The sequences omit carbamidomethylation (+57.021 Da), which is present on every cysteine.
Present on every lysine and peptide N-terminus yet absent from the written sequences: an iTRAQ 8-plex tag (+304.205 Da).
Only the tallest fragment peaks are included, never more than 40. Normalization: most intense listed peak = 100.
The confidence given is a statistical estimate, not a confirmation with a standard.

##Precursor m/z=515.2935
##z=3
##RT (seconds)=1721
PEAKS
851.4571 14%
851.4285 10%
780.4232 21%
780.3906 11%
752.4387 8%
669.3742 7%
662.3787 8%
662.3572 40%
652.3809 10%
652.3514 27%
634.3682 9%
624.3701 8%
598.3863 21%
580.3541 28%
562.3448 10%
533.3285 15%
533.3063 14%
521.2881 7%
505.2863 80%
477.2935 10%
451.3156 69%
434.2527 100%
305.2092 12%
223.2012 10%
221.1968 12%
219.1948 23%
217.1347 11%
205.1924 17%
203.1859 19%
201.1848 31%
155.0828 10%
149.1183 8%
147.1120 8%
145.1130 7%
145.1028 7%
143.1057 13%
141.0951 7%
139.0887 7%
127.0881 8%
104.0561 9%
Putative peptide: EAFQALEK, probability 90%
Formula: C56[13C]14H114N16[15N]2O20
Precursor mass error: -18.1 ppm
Explained intensity: 51%
Bonds covered: 7 of 7
Species: Felis catus
Residues whose order the peaks leave open: none
What each peak is:
- b1, 434.25
- b2, 505.29
- y1, 451.32
- y2, 580.35
- b3, 652.35
- b4, 780.42
- b5, 851.46
- tag ion, 305.21
- y2-18, 562.34
- a2, 477.29
- a3, 624.37

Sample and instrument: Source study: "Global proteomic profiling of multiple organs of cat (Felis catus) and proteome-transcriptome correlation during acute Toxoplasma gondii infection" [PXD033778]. Sample source (organism): Felis catus. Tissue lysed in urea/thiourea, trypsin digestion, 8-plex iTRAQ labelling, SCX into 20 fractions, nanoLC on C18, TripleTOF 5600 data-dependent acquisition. The sample: time: 7 days post-infection. Proteins were cut into peptides with trypsin. Mass spectrometer: TripleTOF 5600.